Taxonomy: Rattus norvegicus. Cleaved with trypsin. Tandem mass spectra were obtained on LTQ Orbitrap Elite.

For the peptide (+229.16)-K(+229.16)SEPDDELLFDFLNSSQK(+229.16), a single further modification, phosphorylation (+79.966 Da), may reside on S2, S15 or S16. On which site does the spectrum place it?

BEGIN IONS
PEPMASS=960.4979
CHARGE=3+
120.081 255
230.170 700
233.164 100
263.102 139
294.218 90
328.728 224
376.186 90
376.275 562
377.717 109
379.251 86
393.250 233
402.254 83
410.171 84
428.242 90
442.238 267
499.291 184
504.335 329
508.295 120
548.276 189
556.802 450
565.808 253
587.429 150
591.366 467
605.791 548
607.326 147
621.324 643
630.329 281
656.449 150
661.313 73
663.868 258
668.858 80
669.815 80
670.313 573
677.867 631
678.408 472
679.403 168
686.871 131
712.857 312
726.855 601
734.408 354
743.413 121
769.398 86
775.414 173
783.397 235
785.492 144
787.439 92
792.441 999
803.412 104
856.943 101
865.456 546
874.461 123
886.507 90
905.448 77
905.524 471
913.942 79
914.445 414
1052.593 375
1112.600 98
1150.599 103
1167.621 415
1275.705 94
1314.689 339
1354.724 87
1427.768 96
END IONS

The observation of b7++ at 670.313, b8++ at 726.855 and y5 at 792.441 is consistent with S2 and inconsistent with S15. It is S2, and not S16, that fits b7++ at 670.313, b8++ at 726.855 and y5 at 792.441. With the modification at S2, the peptide reads (+229.16)-K(+229.16)S(+79.97)EPDDELLFDFLNSSQK(+229.16).

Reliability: 99%
Fragment annotation: 792.44 [y5], 230.17 [tag ion], 621.32 [b7-H3PO4++], 677.87 [b8-H3PO4++], 726.86 [b8++], 670.31 [b7++], 376.28 [y1], 605.79 [b6++], 865.46 [b3-H2O], 905.52 [y6], 591.37 [y3], 556.80 [b6-H3PO4++], 1167.62 [y8], 914.45 [b11++], 1052.59 [y7], 734.41 [b9-H3PO4++], 1314.69 [y9], 504.34 [y2], 442.24 [b3++], 120.08 [imm F], 783.40 [b9++], 393.25 [b3-H3PO4++], 328.73 [b2-H3PO4++], 548.28 [b5++], 499.29 [b5-H3PO4++], 775.41 [y5-NH3], 587.43 [b1], 656.45 [b2-H3PO4], 785.49 [b3-H3PO4], 263.10 [int FD], 377.72 [b2++], 1150.60 [y8-NH3], 1112.60 [b6-H3PO4], 1427.77 [y10], 376.19 [int LFD], 294.22 [b1++], 1354.72 [b8-H3PO4], 410.17 [int FDF], 661.31 [b7-H2O++]